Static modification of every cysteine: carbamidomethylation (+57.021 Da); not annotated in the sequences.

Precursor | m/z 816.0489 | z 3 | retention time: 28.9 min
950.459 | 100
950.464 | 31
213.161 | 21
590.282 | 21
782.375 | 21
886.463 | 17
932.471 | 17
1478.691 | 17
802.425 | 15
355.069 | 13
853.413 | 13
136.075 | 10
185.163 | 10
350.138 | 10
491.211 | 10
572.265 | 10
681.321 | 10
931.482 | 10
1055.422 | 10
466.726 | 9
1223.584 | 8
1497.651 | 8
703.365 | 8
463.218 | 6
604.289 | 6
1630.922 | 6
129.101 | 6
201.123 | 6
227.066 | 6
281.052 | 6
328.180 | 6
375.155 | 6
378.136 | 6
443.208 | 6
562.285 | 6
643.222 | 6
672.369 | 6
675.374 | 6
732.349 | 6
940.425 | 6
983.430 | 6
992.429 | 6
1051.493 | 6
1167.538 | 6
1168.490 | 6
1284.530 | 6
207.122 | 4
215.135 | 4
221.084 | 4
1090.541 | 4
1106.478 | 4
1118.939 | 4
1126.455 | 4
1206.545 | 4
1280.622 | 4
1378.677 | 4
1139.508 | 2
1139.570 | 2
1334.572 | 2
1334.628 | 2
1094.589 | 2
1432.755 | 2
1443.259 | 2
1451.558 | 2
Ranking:
  VLFDDLVEYEDGTPATTSQM[Oxidation]AK | very high, 99%
Theoretical neutral mass: 2445.1257 Da; Mass error: -0.4 ppm; Intensity explained: 60%; Neutral mass: 2445.125 Da; Order not shown by the fragments: V1-L2, F3-D5, Y9-E10, D11-G12, T17-K22
Ions assigned: y1-H2O = 129.10, Imm-Y = 136.08, a2 = 185.16, y2-NH3 = 201.12, b2 = 213.16, y9-H2O^2 = 466.73, int(LFDD) = 491.21, a5 = 562.29, b5-H2O = 572.27, b5 = 590.28, a6 = 675.37, y6 = 681.32, b6 = 703.37, y7 = 782.38, b7 = 802.43, y8 = 853.41, y9-CH4SO = 886.46, b8 = 931.48, y9 = 950.46, y10 = 1051.49, y11-H2O = 1090.54, y12-NH3 = 1206.55, b10 = 1223.58, y13-H2O = 1334.57, b13-H2O = 1478.69, y14-H2O = 1497.65

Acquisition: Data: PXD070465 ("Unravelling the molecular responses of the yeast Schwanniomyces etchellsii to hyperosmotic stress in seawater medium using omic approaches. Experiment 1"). The protein sample was treated with trypsin for digestion. Analysis was carried out on TripleTOF 6600+.